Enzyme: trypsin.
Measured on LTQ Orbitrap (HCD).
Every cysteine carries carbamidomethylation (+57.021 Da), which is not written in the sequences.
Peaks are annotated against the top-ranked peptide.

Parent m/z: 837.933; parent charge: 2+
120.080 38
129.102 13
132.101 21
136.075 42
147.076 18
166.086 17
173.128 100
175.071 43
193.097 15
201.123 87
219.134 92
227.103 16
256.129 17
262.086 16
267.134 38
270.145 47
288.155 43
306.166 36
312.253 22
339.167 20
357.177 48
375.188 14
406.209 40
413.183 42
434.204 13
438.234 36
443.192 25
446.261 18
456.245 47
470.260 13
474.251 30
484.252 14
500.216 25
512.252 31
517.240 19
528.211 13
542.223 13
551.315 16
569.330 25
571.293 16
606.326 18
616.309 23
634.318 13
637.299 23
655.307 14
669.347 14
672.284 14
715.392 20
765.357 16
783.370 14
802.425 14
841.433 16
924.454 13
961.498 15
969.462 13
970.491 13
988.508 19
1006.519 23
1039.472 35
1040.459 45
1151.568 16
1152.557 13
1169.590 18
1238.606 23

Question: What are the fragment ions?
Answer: 132.101: y1 +L, 219.134: y2 +S, 306.166: y3 +S, 669.347: y6 +YSL, 201.123: b2 +TV, 288.155: b3 +S, 375.188: b4 +S, 474.251: b5 +V, 715.392: b7 +LQ, 802.425: b8 +S, 1006.519: b10 +GF, 1169.590: b11 +Y, 270.145: b3-H2O, 357.177: b4-H2O, 456.245: b5-H2O, 569.330: b6-H2O, 841.433: b9-H2O, 988.508: b10-H2O, 1151.568: b11-H2O, 1152.557: b11-NH3, 1238.606: b12-H2O, 173.128: a2, 446.261: a5, 147.076: int. SS-CO, 175.071: int. SS, 120.080: imm. F, 136.075: imm. Y

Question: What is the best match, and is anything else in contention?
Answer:
1. TVSSVLQSGFYSLSSL: 0.99

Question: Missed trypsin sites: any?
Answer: None present.